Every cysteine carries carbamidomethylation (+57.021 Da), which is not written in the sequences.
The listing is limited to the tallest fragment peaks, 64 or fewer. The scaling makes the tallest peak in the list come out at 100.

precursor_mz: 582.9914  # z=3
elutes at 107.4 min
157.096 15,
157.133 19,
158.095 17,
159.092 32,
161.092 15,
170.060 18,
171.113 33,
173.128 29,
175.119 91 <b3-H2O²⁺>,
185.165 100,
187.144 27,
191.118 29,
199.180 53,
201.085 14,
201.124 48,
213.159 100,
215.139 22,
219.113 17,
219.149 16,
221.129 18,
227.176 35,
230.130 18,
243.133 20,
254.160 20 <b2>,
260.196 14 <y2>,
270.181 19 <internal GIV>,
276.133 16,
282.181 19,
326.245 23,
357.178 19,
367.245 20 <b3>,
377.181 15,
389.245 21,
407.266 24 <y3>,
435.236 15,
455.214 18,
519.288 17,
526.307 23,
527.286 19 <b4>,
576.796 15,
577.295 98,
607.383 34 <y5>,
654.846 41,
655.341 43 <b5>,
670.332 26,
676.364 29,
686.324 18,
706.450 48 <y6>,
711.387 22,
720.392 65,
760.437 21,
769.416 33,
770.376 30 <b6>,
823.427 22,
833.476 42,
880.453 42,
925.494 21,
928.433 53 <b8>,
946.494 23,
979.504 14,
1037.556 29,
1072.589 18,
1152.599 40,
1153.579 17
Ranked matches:
  RPLCQDTGIVTVFLK, almost certain
Chemical formula: C78H131N21O22S; Precursor error: +1.5 ppm; Intensity explained: 21%; Backbone bonds with an ion: 10 of 14; Residues the ladder does not order: R1-P2, T7-G8, T11-V12, L14-K15
Further peaks fit a co-eluting peptide: KSPDELVVGFVSISDR, 3+, precursor 583.31. Ions: 377.18 (y3), 577.30 (y5), 676.36 (y6), 769.42 (b7), 823.43 (y7), 880.45 (y8)

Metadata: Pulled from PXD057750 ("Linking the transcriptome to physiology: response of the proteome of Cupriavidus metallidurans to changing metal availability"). The biological material was derived from Cupriavidus metallidurans CH34. Sample details: medium: Tris-buffered mineral salt medium with sodium gluconate. Enzyme used for proteolysis: trypsin. Instrument and fragmentation method: Orbitrap Exploris 480, HCD.